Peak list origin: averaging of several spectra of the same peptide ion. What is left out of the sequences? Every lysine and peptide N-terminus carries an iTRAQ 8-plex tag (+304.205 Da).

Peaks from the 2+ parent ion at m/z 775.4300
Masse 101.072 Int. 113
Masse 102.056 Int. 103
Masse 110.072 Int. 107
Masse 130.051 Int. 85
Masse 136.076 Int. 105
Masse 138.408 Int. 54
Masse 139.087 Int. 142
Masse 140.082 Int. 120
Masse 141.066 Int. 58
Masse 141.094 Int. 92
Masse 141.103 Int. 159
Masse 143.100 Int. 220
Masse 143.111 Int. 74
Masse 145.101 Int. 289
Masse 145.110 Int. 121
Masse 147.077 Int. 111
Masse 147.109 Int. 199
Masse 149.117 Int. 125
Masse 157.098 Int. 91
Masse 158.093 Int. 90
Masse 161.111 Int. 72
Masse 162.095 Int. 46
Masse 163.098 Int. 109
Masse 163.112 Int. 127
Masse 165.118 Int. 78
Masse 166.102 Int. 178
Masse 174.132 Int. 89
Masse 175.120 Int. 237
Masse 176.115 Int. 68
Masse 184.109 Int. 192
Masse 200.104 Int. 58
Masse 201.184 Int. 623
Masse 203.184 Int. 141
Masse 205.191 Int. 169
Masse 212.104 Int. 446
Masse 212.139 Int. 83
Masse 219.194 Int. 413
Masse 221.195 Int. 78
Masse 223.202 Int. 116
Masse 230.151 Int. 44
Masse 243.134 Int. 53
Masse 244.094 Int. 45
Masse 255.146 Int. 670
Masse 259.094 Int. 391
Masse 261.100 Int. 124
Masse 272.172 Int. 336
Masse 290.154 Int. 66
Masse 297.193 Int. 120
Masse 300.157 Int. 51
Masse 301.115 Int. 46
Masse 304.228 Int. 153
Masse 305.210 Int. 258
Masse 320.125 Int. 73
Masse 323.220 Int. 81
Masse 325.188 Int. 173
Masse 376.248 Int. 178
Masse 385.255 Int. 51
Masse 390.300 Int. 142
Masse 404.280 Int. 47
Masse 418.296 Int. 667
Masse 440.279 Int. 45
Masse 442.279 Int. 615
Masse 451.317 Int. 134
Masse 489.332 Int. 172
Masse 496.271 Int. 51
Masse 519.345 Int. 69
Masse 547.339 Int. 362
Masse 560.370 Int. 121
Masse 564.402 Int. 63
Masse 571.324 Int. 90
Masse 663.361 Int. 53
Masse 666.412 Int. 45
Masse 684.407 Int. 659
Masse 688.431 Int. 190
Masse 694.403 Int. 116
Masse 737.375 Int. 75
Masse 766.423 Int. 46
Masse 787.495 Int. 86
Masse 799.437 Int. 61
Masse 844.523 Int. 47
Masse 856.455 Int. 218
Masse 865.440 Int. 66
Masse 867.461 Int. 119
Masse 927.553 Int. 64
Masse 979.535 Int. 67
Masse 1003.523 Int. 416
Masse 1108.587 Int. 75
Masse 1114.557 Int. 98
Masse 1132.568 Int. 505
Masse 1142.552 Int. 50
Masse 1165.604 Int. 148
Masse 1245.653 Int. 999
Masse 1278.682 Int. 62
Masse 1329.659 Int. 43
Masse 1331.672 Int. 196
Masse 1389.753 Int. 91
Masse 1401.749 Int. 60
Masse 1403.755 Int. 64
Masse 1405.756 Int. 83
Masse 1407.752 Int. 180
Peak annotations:
- 175.12: y(1)
- 272.17: y(2)
- 385.26: y(3)
- 442.28: y(4)
- 571.32: y(5)
- 684.41: y(6)
- 799.44: y(7)
- 856.46: y(8)
- 1003.52: y(9)
- 1132.57: y(10)
- 418.30: b(1)
- 547.34: b(2)
- 694.40: b(3)
- 979.54: b(6)
- 1108.59: b(7)
- 1165.60: b(8)
- 1278.68: b(9)
- 158.09: y(1)-NH3
- 255.15: y(2)-NH3
- 1114.56: y(10)-H2O
- 390.30: a(1)
- 519.35: a(2)
- 666.41: a(3)
- 766.42: prec-H2O^2+
- 300.16: int IEG
- 320.13: int FGD
- 102.06: imm(E)
- 305.21: intact tag
Peptide: LEFGDIEGLPR
Reliability: 99%
Taxon: Escherichia coli

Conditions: Material from Escherichia coli was analysed. These are HCD spectra.